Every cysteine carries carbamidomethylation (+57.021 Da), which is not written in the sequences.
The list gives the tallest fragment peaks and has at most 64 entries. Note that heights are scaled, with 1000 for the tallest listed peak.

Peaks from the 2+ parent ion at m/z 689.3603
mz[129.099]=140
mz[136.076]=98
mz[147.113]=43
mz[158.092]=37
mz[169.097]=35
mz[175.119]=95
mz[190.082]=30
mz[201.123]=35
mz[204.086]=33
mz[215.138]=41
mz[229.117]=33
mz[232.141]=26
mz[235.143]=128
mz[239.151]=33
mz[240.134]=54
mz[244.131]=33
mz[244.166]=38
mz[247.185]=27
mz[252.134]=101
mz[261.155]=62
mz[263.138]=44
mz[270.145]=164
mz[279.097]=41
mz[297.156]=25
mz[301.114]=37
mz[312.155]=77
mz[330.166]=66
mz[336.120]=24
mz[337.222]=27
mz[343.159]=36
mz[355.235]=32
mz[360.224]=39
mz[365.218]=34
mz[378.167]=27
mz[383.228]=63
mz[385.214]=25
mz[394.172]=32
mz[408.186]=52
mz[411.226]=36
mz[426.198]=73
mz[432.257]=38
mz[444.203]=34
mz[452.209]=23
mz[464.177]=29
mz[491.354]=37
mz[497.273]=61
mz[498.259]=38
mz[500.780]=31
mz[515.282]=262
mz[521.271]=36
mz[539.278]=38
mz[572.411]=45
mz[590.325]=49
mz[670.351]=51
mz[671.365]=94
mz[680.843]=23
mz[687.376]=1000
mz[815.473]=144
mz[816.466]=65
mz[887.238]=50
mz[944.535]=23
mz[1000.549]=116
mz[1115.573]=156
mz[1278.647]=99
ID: VYDGQKPGTSGLR, 99%
Mods: none; Mass error: +0.9 ppm; Matched intensity: 50%; Cleavages seen: 8 of 12; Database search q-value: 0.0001; From protein: phosphoglucomutase (alpha-D-glucose-1,6-bisphosphate-dependent) (g.40276, A0A1B6GLN0); Residues: 12-24
Ion assignments: immonium Y = 136.076, y1-NH3 = 158.092, y1 = 175.119, a2 = 235.143, b2 = 263.138, int(YD) = 279.097, int(DGQ) = 301.114, int(YDG) = 336.120, int(PGTS) = 343.159, b3 = 378.167, y4 = 432.257, int(YDGQ) = 464.177, y10²⁺ = 500.780, y6 = 590.325, y7-NH3 = 670.351, precursor-NH3²⁺ = 680.843, y7 = 687.376, y8 = 815.473, y10 = 1000.549, y11 = 1115.573, y12 = 1278.647

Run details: Experimental condition: organism: Cuerna striata; material: spermatostyles (pooled from several males); extract: SDS-PAGE gel slice, in-gel tryptic digest; fraction: gel slice 2. Digestion of the proteins employed trypsin. The data come from Orbitrap Fusion Lumos.